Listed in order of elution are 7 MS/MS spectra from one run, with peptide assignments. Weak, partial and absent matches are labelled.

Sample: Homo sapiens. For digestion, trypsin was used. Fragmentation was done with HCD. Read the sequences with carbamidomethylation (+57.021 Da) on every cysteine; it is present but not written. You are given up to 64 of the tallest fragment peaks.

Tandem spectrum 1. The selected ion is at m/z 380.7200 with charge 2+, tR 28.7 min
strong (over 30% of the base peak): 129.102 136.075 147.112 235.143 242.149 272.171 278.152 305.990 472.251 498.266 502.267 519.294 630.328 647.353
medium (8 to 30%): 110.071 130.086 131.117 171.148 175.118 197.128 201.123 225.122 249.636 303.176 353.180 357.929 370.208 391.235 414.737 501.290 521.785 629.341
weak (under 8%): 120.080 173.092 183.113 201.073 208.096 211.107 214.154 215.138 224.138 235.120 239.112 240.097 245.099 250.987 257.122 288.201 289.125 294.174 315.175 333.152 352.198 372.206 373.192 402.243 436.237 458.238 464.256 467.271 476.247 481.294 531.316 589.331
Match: IQQLMK, probability 0.50 or LQQIMK, probability 0.50
I/L variants: identical fragment masses.
Annotated peaks under the best match: 129.10 = y1-H2O, 130.09 = y1-NH3, 147.11 = y1, 214.15 = a2, 224.14 = b2-H2O, 225.12 = b2-NH3, 242.15 = b2, 257.12 = QQ internal, 278.15 = y2, 352.20 = b3-H2O, 353.18 = b3-NH3, 370.21 = b3, 372.21 = precursor-NH3(2+), 373.19 = QLM internal, 391.24 = y3, 502.27 = y4-NH3, 519.29 = y4, 630.33 = y5-NH3, 647.35 = y5

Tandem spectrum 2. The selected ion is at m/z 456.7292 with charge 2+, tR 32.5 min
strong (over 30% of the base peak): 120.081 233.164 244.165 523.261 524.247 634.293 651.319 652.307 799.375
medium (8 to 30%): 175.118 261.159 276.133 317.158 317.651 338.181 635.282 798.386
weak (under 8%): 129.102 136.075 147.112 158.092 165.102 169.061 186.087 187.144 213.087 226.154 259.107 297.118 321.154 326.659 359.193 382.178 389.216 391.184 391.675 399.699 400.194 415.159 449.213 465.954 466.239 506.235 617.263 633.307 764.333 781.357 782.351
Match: LFQ(+0.98)GQYR, probability 0.60 or LFQGQ(+0.98)YR, probability 0.40
Too few site-determining ions to place the modification firmly.
Annotated peaks under the best match: 120.08 = imm. F, 136.08 = imm. Y, 158.09 = y1-NH3, 175.12 = y1, 186.09 = GQ internal, 233.16 = a2, 261.16 = b2, 321.15 = y2-NH3, 326.66 = y5(2+), 338.18 = y2, 391.68 = y6-NH3(2+), 400.19 = y6(2+), 449.21 = y3-NH3, 466.24 = y3, 506.24 = y4-NH3, 523.26 = y4, 635.28 = y5-NH3, 652.31 = y5, 782.35 = y6-NH3, 799.38 = y6

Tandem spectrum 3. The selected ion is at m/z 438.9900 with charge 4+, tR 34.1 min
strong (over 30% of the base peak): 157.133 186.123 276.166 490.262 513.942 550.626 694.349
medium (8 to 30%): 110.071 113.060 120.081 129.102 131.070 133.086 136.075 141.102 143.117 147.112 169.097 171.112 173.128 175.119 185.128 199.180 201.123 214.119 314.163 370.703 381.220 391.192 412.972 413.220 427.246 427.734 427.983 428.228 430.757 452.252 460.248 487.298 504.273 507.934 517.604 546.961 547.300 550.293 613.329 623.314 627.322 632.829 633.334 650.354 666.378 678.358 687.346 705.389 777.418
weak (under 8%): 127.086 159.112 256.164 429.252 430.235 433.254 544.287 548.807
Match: NVADKEKDLLHVDTR, probability 0.90
Annotated peaks: 110.07 = imm. H, 175.12 = y1, 186.12 = a2, 214.12 = b2, 276.17 = y2, 314.16 = y5(2+), 370.70 = y6(2+), 391.19 = y3, 427.25 = y7(2+), 490.26 = y4, 513.94 = y13(3+), 546.96 = y14(3+), 547.30 = y14(3+) M+1, 548.81 = y9(2+), 613.33 = y10(2+), 627.32 = y5

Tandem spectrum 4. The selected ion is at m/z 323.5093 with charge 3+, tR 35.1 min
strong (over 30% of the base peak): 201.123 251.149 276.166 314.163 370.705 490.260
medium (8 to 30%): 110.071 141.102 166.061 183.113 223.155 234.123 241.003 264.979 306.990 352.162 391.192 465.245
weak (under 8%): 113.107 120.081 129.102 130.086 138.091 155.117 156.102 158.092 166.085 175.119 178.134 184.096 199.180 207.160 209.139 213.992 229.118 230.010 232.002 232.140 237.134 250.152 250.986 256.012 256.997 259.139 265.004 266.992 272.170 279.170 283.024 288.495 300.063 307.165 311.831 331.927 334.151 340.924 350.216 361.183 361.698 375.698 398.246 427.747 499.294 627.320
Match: DLLHVDTR, probability 0.99
Annotated peaks: 110.07 = imm. H, 158.09 = y1-NH3, 175.12 = y1, 201.12 = a2, 209.14 = HV-CO internal, 223.16 = LH-CO internal, 229.12 = b2, 237.13 = HV internal, 251.15 = LH internal, 259.14 = y2-NH3, 276.17 = y2, 314.16 = y5(2+), 350.22 = LHV internal, 352.16 = HVD internal, 361.70 = y6-H2O(2+), 370.71 = y6(2+), 391.19 = y3, 465.25 = LHVD internal, 490.26 = y4, 627.32 = y5

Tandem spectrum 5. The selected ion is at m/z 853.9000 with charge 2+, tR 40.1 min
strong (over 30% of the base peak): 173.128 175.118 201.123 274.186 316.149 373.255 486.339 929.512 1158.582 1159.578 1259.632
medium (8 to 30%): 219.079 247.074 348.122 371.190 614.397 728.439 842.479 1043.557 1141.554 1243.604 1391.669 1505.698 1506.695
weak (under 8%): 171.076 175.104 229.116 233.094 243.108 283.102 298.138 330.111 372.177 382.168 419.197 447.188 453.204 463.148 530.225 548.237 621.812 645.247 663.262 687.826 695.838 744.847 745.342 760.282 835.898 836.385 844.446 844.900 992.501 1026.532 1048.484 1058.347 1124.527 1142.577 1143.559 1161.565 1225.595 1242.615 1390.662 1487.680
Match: SLDMTDNSNNQLVVR picked at isotope +1, probability 0.90
Annotated peaks: 173.13 = a2, 175.12 = y1, 201.12 = b2, 219.08 = DM-CO internal, 229.12 = LD internal, 233.09 = MT internal, 243.11 = NQ internal, 247.07 = DM internal, 274.19 = y2, 298.14 = b3-H2O, 316.15 = b3, 330.11 = DMT-H2O internal, 348.12 = DMT internal, 373.26 = y3, 419.20 = a4, 447.19 = b4, 463.15 = DMTD internal, 486.34 = y4, 530.23 = b5-H2O, 548.24 = b5, 614.40 = y5, 645.25 = b6-H2O, 663.26 = b6, 695.84 = y12(2+), 728.44 = y6, 760.28 = b7-NH3, 842.48 = y7, 844.90 = precursor-NH3(2+), 929.51 = y8, 1026.53 = y9-NH3, 1043.56 = y9, 1141.55 = y10-NH3, 1158.58 = y10, 1159.58 = y10 M+1, 1242.62 = y11-NH3, 1259.63 = y11, 1390.66 = y12, 1391.67 = y12 M+1, 1487.68 = y13-H2O, 1505.70 = y13, 1506.70 = y13 M+1

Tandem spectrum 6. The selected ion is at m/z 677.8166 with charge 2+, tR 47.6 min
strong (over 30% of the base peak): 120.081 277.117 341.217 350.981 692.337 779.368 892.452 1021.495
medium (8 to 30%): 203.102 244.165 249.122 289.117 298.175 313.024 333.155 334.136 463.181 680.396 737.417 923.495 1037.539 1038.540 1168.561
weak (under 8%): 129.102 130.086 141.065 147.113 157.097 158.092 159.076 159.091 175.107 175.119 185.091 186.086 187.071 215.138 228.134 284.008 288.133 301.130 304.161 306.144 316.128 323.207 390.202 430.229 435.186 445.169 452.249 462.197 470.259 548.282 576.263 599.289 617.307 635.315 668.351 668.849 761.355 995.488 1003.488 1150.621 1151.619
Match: N(+0.98)AFEISGSMIER, probability 0.99
Annotated peaks: 120.08 = imm. F, 158.09 = y1-NH3, 159.08 = a2, 175.12 = y1, 187.07 = b2, 249.12 = FE-CO internal, 277.12 = FE internal, 304.16 = y2, 306.14 = a3, 316.13 = b3-H2O, 334.14 = b3, 390.20 = FEI internal, 435.19 = a4, 445.17 = b4-H2O, 463.18 = b4, 548.28 = y4, 576.26 = b5, 617.31 = y5-H2O, 635.32 = y5, 692.34 = y6, 761.36 = y7-H2O, 779.37 = y7, 892.45 = y8, 1003.49 = y9-H2O, 1021.50 = y9, 1168.56 = y10
Probably co-isolated: TTINWGPLEPPK [z=2] - 147.11 = y1, 203.10 = b2, 244.17 = y2, 341.22 = y3, 430.23 = b4, 470.26 = y4, 680.40 = y6, 737.42 = y7, 923.50 = y8, 1037.54 = y9, 1150.62 = y10

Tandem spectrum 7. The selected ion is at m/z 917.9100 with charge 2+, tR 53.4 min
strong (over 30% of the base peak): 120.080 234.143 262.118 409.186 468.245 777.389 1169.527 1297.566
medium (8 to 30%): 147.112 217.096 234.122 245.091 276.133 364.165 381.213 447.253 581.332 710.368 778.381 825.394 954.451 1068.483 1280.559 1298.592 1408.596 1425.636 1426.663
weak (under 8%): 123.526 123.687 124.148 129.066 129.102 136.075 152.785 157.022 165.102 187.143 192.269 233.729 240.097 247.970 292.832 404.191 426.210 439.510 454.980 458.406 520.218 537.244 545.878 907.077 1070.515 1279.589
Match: FNFQQTNEDELSFSK picked at isotope +1, probability 0.90
Annotated peaks: 120.08 = imm. F, 129.10 = y1-H2O, 147.11 = y1, 234.12 = a2, 234.14 = y2, 245.09 = b2-NH3, 262.12 = b2, 276.13 = FQ internal, 381.21 = y3, 404.19 = y7-H2O(2+), 409.19 = b3, 468.25 = y4, 520.22 = b4-NH3, 537.24 = b4, 581.33 = y5, 710.37 = y6, 825.39 = y7, 954.45 = y8, 1068.48 = y9, 1169.53 = y10, 1279.59 = y11-H2O, 1280.56 = y11-NH3, 1297.57 = y11, 1408.60 = y12-NH3, 1425.64 = y12